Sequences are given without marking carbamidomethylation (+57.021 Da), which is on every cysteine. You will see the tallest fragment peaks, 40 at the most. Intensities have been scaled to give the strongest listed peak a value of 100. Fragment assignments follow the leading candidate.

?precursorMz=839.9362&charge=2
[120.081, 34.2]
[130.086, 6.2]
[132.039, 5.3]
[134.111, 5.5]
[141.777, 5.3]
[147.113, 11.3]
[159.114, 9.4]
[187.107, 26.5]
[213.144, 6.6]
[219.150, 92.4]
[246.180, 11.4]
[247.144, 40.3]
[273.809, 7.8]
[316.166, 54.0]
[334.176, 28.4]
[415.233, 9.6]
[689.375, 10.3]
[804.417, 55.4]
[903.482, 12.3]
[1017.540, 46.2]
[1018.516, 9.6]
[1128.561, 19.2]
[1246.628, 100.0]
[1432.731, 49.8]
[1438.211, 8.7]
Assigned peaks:
147.11 y1 +K
246.18 y2 +V
689.38 y6
804.42 y7 +D
903.48 y8 +V
1017.54 y9 +N
1246.63 y11 +TQ
1432.73 y13 +SV
247.14 b2 +FV
334.18 b3 +S
130.09 y1-NH3
1128.56 y10-NH3
316.17 b3-H2O
415.23 b4-H2O
219.15 a2
159.11 internal VS-CO
187.11 internal VS
120.08 F immonium
Best candidate: FVSVTQNVDNTEVVK [99%]
Modified residues: none
Theoretical neutral mass: 1677.8574 Da
Bond coverage: 9 of 14
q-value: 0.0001
Taxon: Trichoplusia ni

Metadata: Species in the dataset: Spodoptera frugiperda and Trichoplusia ni. The sample: strain: High Five; material: cells; extract: tryptic peptides, high pH reversed-phase prefractionated; method: MaxQuant Andromeda peak list, HCD FTMS. Proteins were subjected to digestion with trypsin. Peaks come from MaxQuant's processed lists, in which most multiply charged fragments are given as 1+.